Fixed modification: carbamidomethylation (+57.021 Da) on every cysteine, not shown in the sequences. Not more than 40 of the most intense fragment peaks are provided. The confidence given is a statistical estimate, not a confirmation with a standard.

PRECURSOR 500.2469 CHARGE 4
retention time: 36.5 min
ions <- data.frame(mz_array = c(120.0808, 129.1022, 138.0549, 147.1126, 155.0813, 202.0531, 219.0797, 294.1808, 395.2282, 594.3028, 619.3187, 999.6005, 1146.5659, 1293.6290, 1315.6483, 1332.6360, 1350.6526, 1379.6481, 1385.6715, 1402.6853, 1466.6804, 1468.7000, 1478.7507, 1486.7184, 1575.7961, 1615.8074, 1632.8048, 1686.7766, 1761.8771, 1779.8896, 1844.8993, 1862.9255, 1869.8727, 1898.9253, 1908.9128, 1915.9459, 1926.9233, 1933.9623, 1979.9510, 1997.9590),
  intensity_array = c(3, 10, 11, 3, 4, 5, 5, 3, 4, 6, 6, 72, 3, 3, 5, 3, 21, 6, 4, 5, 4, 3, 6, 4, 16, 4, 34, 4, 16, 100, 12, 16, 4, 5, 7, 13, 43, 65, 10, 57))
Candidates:
1) AM(+15.99)FGPKGFGRGGAESHTFK [99%]
Modified residues: oxidation on M2
Calculated monoisotopic mass: 1996.9578 Da
Error: +0.4 ppm
Cleavages seen: 12 of 18
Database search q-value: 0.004
Observed mass: 1996.958 Da
Fragment matches: 1779.8896 [y17] | 1997.9590 [prec] | 1926.9233 [y18] | 1350.6526 [y13] | 1575.7961 [y15] | 1761.8771 [y17-H2O] | 1862.9255 [y18-CH4SO] | 129.1022 [y1-H2O] | 1908.9128 [y18-H2O] | 1379.6481 [b14] | 619.3187 [y5] | 1478.7507 [y14] | 1315.6483 [b14-CH4SO] | 1402.6853 [b15-CH4SO] | 219.0797 [b2] | 1466.6804 [b15] | 1686.7766 [b17-H2O] | 155.0813 [b2-CH4SO] | 395.2282 [y3] | 1615.8074 [y16-NH3] | 294.1808 [y2] | 1332.6360 [y13-H2O] | 1293.6290 [y12] | 147.1126 [y1] | 120.0808 [imm(F)] | 1146.5659 [y11]

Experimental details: The sample is from Homo sapiens. Experimental condition: strain: Jurkat; material: cells; health: T-cell acute lymphoblastic leukemia; treatment: lysis with Triton X-100; dose: 0.113% (w/v); detergent concentration: high relative to critical micelle concentration; extract: HLA class I immunoprecipitation (W6/32); fraction: pooled odd fractions. Undigested sample; no protease applied. The mass spectrometer used for acquisition was Orbitrap Fusion Lumos.